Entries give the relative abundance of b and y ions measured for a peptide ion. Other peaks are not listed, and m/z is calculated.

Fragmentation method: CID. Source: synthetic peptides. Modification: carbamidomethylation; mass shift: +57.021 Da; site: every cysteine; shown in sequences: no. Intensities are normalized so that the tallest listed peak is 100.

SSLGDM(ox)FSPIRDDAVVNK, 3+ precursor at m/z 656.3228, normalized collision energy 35
1) (230.150 1) (y4++)
2) (261.156 1) (y2+)
3) (288.155 1) (b3+)
4) (323.182 1) (y6++)
5) (345.177 1) (b4+)
6) (360.224 1) (y3+)
7) (458.746 3) (y8++)
8) (459.293 3) (y4+)
9) (460.204 2) (b5+)
10) (515.288 1) (y9++)
11) (530.330 3) (y5+)
12) (563.814 13) (y10++)
13) (604.292 2) (b11++)
14) (607.239 10) (b6+)
15) (607.330 10) (y11++)
16) (645.357 3) (y6+)
17) (680.865 8) (y12++)
18) (719.319 2) (b13++)
19) (754.308 16) (b7+)
20) (754.382 16) (y13++)
21) (754.838 16) (b14++)
22) (760.384 2) (y7+)
23) (804.372 1) (b15++)
24) (811.896 18) (y14++)
25) (840.406 100) (y15++)
26) (841.340 25) (b8+)
27) (853.906 1) (b16++)
28) (896.949 33) (y16++)
29) (910.928 1) (b17++)
30) (916.485 1) (y8+)
31) (938.392 1) (b9+)
32) (940.465 1) (y17++)
33) (1029.569 1) (y9+)
34) (1051.476 1) (b10+)
35) (1126.621 1) (y10+)
36) (1207.578 1) (b11+)
37) (1213.654 1) (y11+)
38) (1322.604 1) (b12+)
39) (1360.722 1) (y12+)
40) (1437.631 1) (b13+)

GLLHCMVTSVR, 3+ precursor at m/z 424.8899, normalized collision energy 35
1) (171.113 4) (b2+)
2) (175.119 1) (y1+)
3) (181.113 1) (y3++)
4) (231.637 12) (y4++)
5) (274.187 4) (y2+)
6) (281.171 2) (y5++)
7) (284.197 1) (b3+)
8) (291.147 1) (b5++)
9) (346.692 1) (y6++)
10) (356.667 10) (b6++)
11) (361.219 15) (y3+)
12) (406.201 100) (b7++)
13) (421.256 1) (b4+)
14) (456.725 14) (b8++)
15) (462.267 90) (y4+)
16) (495.236 4) (y8++)
17) (500.241 2) (b9++)
18) (551.778 57) (y9++)
19) (561.336 9) (y5+)
20) (581.286 5) (b5+)
21) (692.376 1) (y6+)
22) (712.327 6) (b6+)
23) (811.395 6) (b7+)
24) (852.407 1) (y7+)
25) (912.443 1) (b8+)

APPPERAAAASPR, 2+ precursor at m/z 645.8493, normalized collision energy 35
1) (266.150 7) (b3+)
2) (272.172 18) (y2+)
3) (286.661 1) (y6++)
4) (322.180 1) (y7++)
5) (359.204 10) (y3+)
6) (360.195 3) (b7++)
7) (363.203 1) (b4+)
8) (400.230 42) (y8++)
9) (430.241 7) (y4+)
10) (431.233 1) (b9++)
11) (466.751 4) (b10++)
12) (492.245 9) (b5+)
13) (501.278 13) (y5+)
14) (510.267 3) (b11++)
15) (513.278 15) (y10++)
16) (561.804 100) (y11++)
17) (572.315 16) (y6+)
18) (610.331 53) (y12++)
19) (648.346 1) (b6+)
20) (719.383 5) (b7+)
21) (790.421 9) (b8+)
22) (799.453 17) (y8+)
23) (861.458 10) (b9+)
24) (928.496 1) (y9+)
25) (932.495 21) (b10+)
26) (1019.527 37) (b11+)
27) (1025.549 38) (y10+)
28) (1116.580 13) (b12+)
29) (1122.601 16) (y11+)

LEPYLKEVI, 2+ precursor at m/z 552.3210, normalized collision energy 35
1) (231.170 1) (y2+)
2) (243.134 20) (b2+)
3) (301.200 1) (y5++)
4) (340.187 1) (b3+)
5) (360.213 1) (y3+)
6) (372.718 1) (b6++)
7) (382.731 1) (y6++)
8) (431.258 100) (y7++)
9) (437.239 1) (b7++)
10) (486.774 8) (b8++)
11) (488.308 2) (y4+)
12) (495.779 1) (y8++)
13) (503.250 1) (b4+)
14) (601.392 2) (y5+)
15) (616.334 2) (b5+)
16) (744.429 1) (b6+)
17) (764.455 1) (y6+)
18) (861.508 56) (y7+)
19) (873.472 2) (b7+)
20) (972.540 7) (b8+)
21) (990.551 1) (y8+)

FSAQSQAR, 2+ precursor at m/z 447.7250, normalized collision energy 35
1) (175.119 92) (y1+)
2) (231.127 5) (y4++)
3) (235.108 54) (b2+)
4) (246.156 32) (y2+)
5) (295.156 6) (y5++)
6) (306.145 15) (b3+)
7) (374.191 18) (y7++)
8) (374.215 18) (y3+)
9) (434.203 68) (b4+)
10) (461.247 56) (y4+)
11) (521.235 20) (b5+)
12) (589.305 62) (y5+)
13) (649.294 9) (b6+)
14) (660.342 100) (y6+)
15) (720.331 41) (b7+)
16) (747.374 20) (y7+)

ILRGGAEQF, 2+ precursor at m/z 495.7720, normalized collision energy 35
1) (166.086 12) (y1+)
2) (220.653 1) (b4++)
3) (227.175 5) (b2+)
4) (284.682 1) (b6++)
5) (294.145 10) (y2+)
6) (349.203 6) (b7++)
7) (383.277 14) (b3+)
8) (413.233 100) (b8++)
9) (423.187 2) (y3+)
10) (439.230 1) (y8++)
11) (440.298 1) (b4+)
12) (551.246 1) (y5+)
13) (568.357 11) (b6+)
14) (608.267 11) (y6+)
15) (697.399 34) (b7+)
16) (764.369 14) (y7+)
17) (825.458 37) (b8+)
18) (877.453 2) (y8+)